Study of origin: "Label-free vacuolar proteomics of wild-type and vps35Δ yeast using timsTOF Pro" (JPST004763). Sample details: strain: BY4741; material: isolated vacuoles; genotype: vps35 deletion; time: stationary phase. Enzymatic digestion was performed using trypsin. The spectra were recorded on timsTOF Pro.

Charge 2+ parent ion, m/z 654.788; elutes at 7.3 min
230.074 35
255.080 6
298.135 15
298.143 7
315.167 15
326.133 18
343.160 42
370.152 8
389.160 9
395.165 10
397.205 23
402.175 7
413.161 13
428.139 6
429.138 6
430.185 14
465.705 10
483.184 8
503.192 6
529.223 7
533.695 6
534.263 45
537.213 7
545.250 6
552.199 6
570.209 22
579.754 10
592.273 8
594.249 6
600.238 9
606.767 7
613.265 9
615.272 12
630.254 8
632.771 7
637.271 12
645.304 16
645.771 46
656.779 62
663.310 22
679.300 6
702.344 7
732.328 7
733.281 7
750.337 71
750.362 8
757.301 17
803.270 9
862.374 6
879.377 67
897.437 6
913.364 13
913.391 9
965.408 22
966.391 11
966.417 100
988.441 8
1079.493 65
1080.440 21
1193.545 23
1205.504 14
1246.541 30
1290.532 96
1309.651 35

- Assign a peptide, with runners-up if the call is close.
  {"DNLSESEHYSK": "99%"}

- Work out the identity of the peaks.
  230.074 is b2; 315.167 is a3; 326.133 is b3-NH3; 343.160 is b3; 397.205 is y3; 413.161 is b4-NH3; 430.185 is b4; 483.184 is int. ESEH; 529.223 is b9-H2O^2+; 534.263 is y4; 645.304 is y5-H2O; 645.771 is precursor-H2O^2+; 663.310 is y5; 732.328 is y6-H2O; 750.337 is y6; 757.301 is b7-H2O; 862.374 is y7-NH3; 879.377 is y7; 966.417 is y8; 1079.493 is y9; 1193.545 is y10

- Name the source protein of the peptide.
  Membrane-anchored lipid-binding protein LAM1 (LAM1, P38851), residues 729 to 739.